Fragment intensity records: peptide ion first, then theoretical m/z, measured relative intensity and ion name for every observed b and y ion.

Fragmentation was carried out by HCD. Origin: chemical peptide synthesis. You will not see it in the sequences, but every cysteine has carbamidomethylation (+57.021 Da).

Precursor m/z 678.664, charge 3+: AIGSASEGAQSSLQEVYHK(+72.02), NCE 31
* 110.071 -> 25 y1++
* 185.128 -> 100 b2+
* 219.134 -> 2 y1+
* 242.150 -> 27 b3+
* 329.182 -> 10 b4+
* 356.193 -> 3 y2+
* 400.219 -> 8 b5+
* 487.251 -> 1 b6+
* 538.275 -> 1 y8++
* 581.791 -> 2 y9++
* 616.294 -> 3 b7+
* 645.820 -> 5 y10++
* 673.315 -> 2 b8+
* 681.338 -> 7 y11++
* 709.849 -> 29 y12++
* 747.367 -> 31 y5+
* 774.370 -> 13 y13++
* 817.886 -> 26 y14++
* 853.405 -> 8 y15++
* 875.426 -> 30 y6+
* 896.921 -> 3 y16++
* 908.429 -> 3 b18++
* 925.432 -> 48 y17++
* 959.443 -> 1 b11+
* 988.510 -> 23 y7+
* 1075.542 -> 31 y8+
* 1159.559 -> 2 b13+
* 1162.574 -> 52 y9+
* 1290.632 -> 18 y10+
* 1361.670 -> 7 y11+
* 1418.691 -> 19 y12+
* 1547.734 -> 2 y13+
* 1634.766 -> 4 y14+

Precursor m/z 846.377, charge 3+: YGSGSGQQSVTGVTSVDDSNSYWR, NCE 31
* 175.119 -> 27 y1+
* 221.092 -> 5 b2+
* 308.124 -> 3 b3+
* 361.198 -> 24 y2+
* 365.146 -> 1 b4+
* 452.178 -> 1 b5+
* 524.262 -> 8 y3+
* 571.249 -> 1 y9++
* 611.294 -> 17 y4+
* 637.258 -> 5 b7+
* 665.289 -> 1 y11++
* 714.823 -> 1 y12++
* 725.337 -> 25 y5+
* 743.334 -> 2 y13++
* 765.316 -> 8 b8+
* 793.858 -> 1 y14++
* 812.369 -> 31 y6+
* 852.348 -> 8 b9+
* 927.396 -> 41 y7+
* 951.417 -> 7 b10+
* 1042.422 -> 100 y8+
* 1052.464 -> 3 b11+
* 1109.486 -> 19 b12+
* 1115.504 -> 1 y21++
* 1141.491 -> 27 y9+
* 1208.554 -> 10 b13+
* 1228.523 -> 35 y10+
* 1309.602 -> 2 b14+
* 1329.571 -> 26 y11+
* 1485.661 -> 1 y13+

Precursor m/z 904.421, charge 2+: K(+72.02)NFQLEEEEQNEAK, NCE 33
* 147.113 -> 12 y1+
* 218.150 -> 19 y2+
* 315.166 -> 100 b2+
* 347.193 -> 9 y3+
* 461.235 -> 25 y4+
* 462.235 -> 75 b3+
* 589.294 -> 18 y5+
* 590.293 -> 19 b4+
* 703.377 -> 6 b5+
* 718.337 -> 22 y6+
* 847.379 -> 31 y7+
* 976.422 -> 44 y8+
* 1105.464 -> 59 y9+
* 1218.548 -> 68 y10+
* 1219.548 -> 28 b9+
* 1346.607 -> 27 y11+
* 1347.606 -> 8 b10+
* 1493.675 -> 29 y12+
* 1607.718 -> 10 y13+

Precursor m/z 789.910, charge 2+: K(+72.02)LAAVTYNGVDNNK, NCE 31
* 147.113 -> 4 y1+
* 261.156 -> 8 y2+
* 314.207 -> 56 b2+
* 375.199 -> 18 y3+
* 385.245 -> 100 b3+
* 456.282 -> 28 b4+
* 462.215 -> 1 y8++
* 490.226 -> 25 y4+
* 495.766 -> 1 b9++
* 555.350 -> 7 b5+
* 562.273 -> 1 y10++
* 589.294 -> 5 y5+
* 633.310 -> 1 y12++
* 646.315 -> 20 y6+
* 656.398 -> 1 b6+
* 689.852 -> 1 y13++
* 760.358 -> 22 y7+
* 819.461 -> 1 b7+
* 923.422 -> 17 y8+
* 933.504 -> 1 b8+
* 990.525 -> 1 b9+
* 1024.469 -> 55 y9+
* 1123.538 -> 28 y10+
* 1194.575 -> 27 y11+
* 1265.612 -> 50 y12+
* 1378.696 -> 6 y13+

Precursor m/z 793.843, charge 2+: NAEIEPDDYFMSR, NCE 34
* 175.119 -> 26 y1+
* 186.087 -> 45 b2+
* 262.151 -> 3 y2+
* 315.130 -> 51 b3+
* 393.191 -> 2 y3+
* 428.214 -> 6 b4+
* 515.719 -> 4 y8++
* 540.260 -> 5 y4+
* 557.257 -> 2 b5+
* 703.323 -> 27 y5+
* 818.350 -> 25 y6+
* 933.377 -> 5 y7+
* 1030.430 -> 100 y8+
* 1159.472 -> 34 y9+
* 1272.557 -> 29 y10+
* 1401.599 -> 9 y11+

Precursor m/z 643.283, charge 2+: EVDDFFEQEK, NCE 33
* 147.113 -> 16 y1+
* 229.118 -> 16 b2+
* 276.155 -> 20 y2+
* 344.145 -> 2 b3+
* 404.214 -> 30 y3+
* 414.200 -> 3 y6++
* 459.172 -> 2 b4+
* 533.257 -> 56 y4+
* 606.241 -> 1 b5+
* 680.325 -> 99 y5+
* 827.393 -> 58 y6+
* 942.420 -> 37 y7+
* 1057.447 -> 100 y8+
* 1156.516 -> 3 y9+

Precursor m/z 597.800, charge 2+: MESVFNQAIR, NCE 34
* 175.119 -> 22 y1+
* 261.090 -> 35 b2+
* 288.203 -> 5 y2+
* 348.122 -> 17 b3+
* 359.240 -> 8 y3+
* 374.709 -> 2 y6++
* 447.191 -> 1 b4+
* 487.299 -> 8 y4+
* 601.342 -> 28 y5+
* 748.410 -> 75 y6+
* 847.478 -> 22 y7+
* 934.510 -> 100 y8+
* 1063.553 -> 23 y9+

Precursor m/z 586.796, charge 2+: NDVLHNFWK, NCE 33
* 147.113 -> 46 y1+
* 230.077 -> 100 b2+
* 329.146 -> 55 b3+
* 333.192 -> 24 y2+
* 366.185 -> 18 y5++
* 422.727 -> 12 y6++
* 442.230 -> 7 b4+
* 472.261 -> 17 y7++
* 480.261 -> 13 y3+
* 529.775 -> 8 y8++
* 579.289 -> 13 b5+
* 594.303 -> 29 y4+
* 693.331 -> 12 b6+
* 731.362 -> 54 y5+
* 840.400 -> 15 b7+
* 844.446 -> 56 y6+
* 943.515 -> 24 y7+
* 1026.479 -> 7 b8+

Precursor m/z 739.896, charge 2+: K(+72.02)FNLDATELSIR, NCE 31
* 175.119 -> 42 y1+
* 288.203 -> 4 y2+
* 348.192 -> 65 b2+
* 375.235 -> 22 y3+
* 395.227 -> 1 y7++
* 462.235 -> 44 b3+
* 488.319 -> 16 y4+
* 575.319 -> 12 b4+
* 617.362 -> 12 y5+
* 690.346 -> 8 b5+
* 718.409 -> 11 y6+
* 789.446 -> 58 y7+
* 862.430 -> 2 b7+
* 904.473 -> 83 y8+
* 991.473 -> 3 b8+
* 1017.557 -> 35 y9+
* 1104.557 -> 3 b9+
* 1131.600 -> 100 y10+
* 1278.669 -> 31 y11+

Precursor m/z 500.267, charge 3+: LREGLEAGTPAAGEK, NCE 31
* 147.113 -> 45 y1+
* 270.192 -> 9 b2+
* 285.174 -> 10 b5++
* 286.656 -> 75 y6++
* 333.177 -> 24 y3+
* 337.179 -> 6 y7++
* 349.695 -> 11 b6++
* 401.209 -> 7 y9++
* 404.214 -> 14 y4+
* 456.257 -> 21 b4+
* 475.251 -> 30 y5+
* 522.272 -> 4 y11++
* 569.341 -> 43 b5+
* 572.304 -> 100 y6+
* 673.352 -> 7 y7+
* 693.355 -> 3 y14++
* 698.383 -> 68 b6+
* 730.373 -> 16 y8+
* 769.420 -> 35 b7+
* 801.410 -> 7 y9+
* 826.442 -> 33 b8+
* 927.489 -> 15 b9+

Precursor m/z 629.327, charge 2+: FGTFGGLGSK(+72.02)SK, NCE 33
* 147.113 -> 13 y1+
* 205.097 -> 34 b2+
* 234.145 -> 12 y2+
* 306.145 -> 27 b3+
* 346.203 -> 1 y6++
* 434.261 -> 12 y3+
* 476.759 -> 3 y9++
* 521.293 -> 12 y4+
* 527.282 -> 1 y10++
* 578.314 -> 43 y5+
* 680.340 -> 1 b7+
* 691.398 -> 13 y6+
* 748.420 -> 36 y7+
* 805.441 -> 100 y8+
* 824.394 -> 1 b9+
* 952.510 -> 38 y9+
* 1053.557 -> 8 y10+
* 1110.579 -> 16 y11+

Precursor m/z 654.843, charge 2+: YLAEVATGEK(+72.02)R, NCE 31
* 175.119 -> 18 y1+
* 277.155 -> 76 b2+
* 331.677 -> 2 y5++
* 348.192 -> 26 b3+
* 367.196 -> 1 y6++
* 375.235 -> 20 y2+
* 416.730 -> 1 y7++
* 477.234 -> 19 b4+
* 504.278 -> 6 y3+
* 561.299 -> 29 y4+
* 573.312 -> 1 y10++
* 576.303 -> 4 b5+
* 647.340 -> 1 b6+
* 662.347 -> 42 y5+
* 733.384 -> 100 y6+
* 748.388 -> 1 b7+
* 805.409 -> 1 b8+
* 832.452 -> 57 y7+
* 934.452 -> 1 b9+
* 961.495 -> 37 y8+
* 1032.532 -> 96 y9+
* 1145.616 -> 2 y10+